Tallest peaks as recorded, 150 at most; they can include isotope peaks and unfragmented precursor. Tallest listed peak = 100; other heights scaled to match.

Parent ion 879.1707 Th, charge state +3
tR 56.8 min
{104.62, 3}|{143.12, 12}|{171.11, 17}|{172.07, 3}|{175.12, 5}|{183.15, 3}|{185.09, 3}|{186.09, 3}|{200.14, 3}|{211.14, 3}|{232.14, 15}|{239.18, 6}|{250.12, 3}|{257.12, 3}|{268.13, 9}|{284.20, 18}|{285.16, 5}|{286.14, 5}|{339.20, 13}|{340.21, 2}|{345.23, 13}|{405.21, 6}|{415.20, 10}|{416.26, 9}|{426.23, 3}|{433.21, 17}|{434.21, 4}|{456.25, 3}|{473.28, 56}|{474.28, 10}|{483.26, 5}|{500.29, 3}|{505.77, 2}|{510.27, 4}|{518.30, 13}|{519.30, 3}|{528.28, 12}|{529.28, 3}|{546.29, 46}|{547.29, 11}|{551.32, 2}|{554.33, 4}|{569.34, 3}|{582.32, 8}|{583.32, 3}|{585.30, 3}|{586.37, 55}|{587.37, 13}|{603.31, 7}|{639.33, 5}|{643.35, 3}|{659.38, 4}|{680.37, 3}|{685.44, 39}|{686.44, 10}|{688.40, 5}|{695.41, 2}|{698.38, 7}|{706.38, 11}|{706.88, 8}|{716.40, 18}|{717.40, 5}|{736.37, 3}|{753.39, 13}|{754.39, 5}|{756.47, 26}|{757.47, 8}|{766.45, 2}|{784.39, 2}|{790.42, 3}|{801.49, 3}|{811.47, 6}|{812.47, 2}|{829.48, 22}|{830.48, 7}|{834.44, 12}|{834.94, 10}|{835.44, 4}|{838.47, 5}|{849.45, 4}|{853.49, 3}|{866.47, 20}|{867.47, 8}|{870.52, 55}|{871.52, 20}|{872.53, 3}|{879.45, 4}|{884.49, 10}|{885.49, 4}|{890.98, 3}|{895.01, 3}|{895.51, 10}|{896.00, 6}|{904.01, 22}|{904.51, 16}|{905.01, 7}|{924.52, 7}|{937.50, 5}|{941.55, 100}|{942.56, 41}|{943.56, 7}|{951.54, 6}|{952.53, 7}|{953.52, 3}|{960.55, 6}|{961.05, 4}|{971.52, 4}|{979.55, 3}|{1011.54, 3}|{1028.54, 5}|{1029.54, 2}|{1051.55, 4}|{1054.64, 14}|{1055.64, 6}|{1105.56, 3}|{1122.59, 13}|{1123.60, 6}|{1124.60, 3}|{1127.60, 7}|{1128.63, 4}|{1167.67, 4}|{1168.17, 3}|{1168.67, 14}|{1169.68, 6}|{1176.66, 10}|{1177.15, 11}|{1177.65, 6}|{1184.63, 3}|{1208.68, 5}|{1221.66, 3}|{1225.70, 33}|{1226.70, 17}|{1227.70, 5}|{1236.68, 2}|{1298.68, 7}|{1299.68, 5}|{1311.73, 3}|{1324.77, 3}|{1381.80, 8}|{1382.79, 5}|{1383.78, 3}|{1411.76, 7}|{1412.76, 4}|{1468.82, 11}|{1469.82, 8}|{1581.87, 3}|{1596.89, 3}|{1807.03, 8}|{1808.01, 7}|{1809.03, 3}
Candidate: GIIPSTFLPLQSGVGNIANAVLGALGR, high, 99%
Precursor mass error: +1.7 ppm
Bonds covered: 22 of 26
Protein: Succinate CoA transferase (Amuc_0206, B2UMA1)
Protein positions: 246-272
Stretches of unproven order: G1-I2, P4-T6, P9-L10
What each peak is:
y1 +R 175.12
y2 +G 232.14
y3 +L 345.23
y4 +A 416.26
y5 +G 473.28
y6 +L 586.37
y7 +V 685.44
y8 +A 756.47
y9 +N 870.52
y10 +A 941.55
y11 +I 1054.64
y12 +N 1168.67
y13 +G 1225.70
y14 +V 1324.77
y15 +G 1381.80
y16 +S 1468.82
y17 +Q 1596.89
y19 +PL 1807.03
y19++ 904.01
y20++ +L 960.55
y24++ 1176.66
b2 +GI 171.11
b3 +I 284.20
b6 +PST 569.34
b7 +F 716.40
b8 +L 829.48
b11 +PLQ 1167.67
b13 +SG 1311.73
b16 +VGN 1581.87
y5-NH3 456.25
y9-NH3 853.49
y10-NH3 924.52
y13-NH3 1208.68
y19-H2O++ 895.01
y19-NH3++ 895.51
y20-H2O++ 951.54
b6-H2O 551.32
b7-H2O 698.38
b8-H2O 811.47
a2 143.12
a7 688.40
GN internal 172.07
IP-CO internal 183.15
PS internal 185.09
AN internal 186.09
IP internal 211.14
ANA internal 257.12
PST-H2O internal 268.13
GNI internal 285.16
PST internal 286.14
PLQ internal 339.20
PLQS internal 426.23
PSTF internal 433.21
PLQSG internal 483.26
PSTFL internal 546.29
PLQSGV internal 582.32
PSTFLP internal 643.35
PLQ internal iso1 340.21
PSTF internal iso1 434.21
y5 iso1 474.28
PSTFL internal iso1 547.29
y6 iso1 587.37
y7 iso1 686.44
b7 iso1 717.40
y8 iso1 757.47
b8-H2O iso1 812.47
b8 iso1 830.48
y9 iso1 871.52
y9 iso2 872.53
y19-NH3++ iso1 896.00
y19++ iso1 904.51
y19++ iso2 905.01
y10 iso1 942.56
y10 iso2 943.56
y20++ iso1 961.05
y11 iso1 1055.64
y12 iso1 1169.68
y24++ iso1 1177.15
y13 iso1 1226.70
y13 iso2 1227.70
y16 iso1 1469.82

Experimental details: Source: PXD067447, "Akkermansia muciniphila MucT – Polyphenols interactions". The sample originates from Akkermansia muciniphila ATCC BAA-835. Cleavage enzyme: trypsin. Which instrument and fragmentation? Orbitrap Exploris 480 and HCD.